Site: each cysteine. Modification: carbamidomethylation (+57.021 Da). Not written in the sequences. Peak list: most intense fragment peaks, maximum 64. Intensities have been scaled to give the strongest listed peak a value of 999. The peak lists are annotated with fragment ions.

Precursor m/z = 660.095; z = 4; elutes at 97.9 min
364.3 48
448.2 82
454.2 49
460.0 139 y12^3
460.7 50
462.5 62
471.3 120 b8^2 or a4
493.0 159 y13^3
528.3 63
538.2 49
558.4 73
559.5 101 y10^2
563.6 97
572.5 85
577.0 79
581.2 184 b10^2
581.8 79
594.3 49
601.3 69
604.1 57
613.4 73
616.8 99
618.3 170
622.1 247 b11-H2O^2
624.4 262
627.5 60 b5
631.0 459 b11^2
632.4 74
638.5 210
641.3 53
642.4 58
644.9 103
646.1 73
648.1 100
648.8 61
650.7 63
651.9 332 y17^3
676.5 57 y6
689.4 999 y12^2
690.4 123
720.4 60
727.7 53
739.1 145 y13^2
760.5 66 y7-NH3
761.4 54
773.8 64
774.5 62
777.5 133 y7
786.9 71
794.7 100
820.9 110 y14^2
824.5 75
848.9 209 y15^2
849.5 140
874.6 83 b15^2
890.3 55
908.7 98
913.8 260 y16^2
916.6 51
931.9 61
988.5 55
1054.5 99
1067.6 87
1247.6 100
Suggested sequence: VRDQQGQEGYVPYNILTPHPGLR
Reliability: confident
Calculated mass: 2636.3459 Da
Cleavages seen: 11 of 22
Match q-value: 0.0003
Precursor neutral mass: 2636.351 Da
Order not shown by the fragments: V1-Q5, P12-Y13, N14-I15, P18-R23

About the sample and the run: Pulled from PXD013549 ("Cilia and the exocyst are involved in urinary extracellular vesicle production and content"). Sample: Canis lupus familiaris. Experimental condition: strain: MDCK; material: extracellular vesicles from conditioned medium; medium: MEM with 5% exosome-depleted FBS; extract: ultracentrifugation pellet, tryptic digest. enzyme=trypsin. Acquired on LTQ Orbitrap Elite. Expect fragment mass errors of up to 0.5 m/z.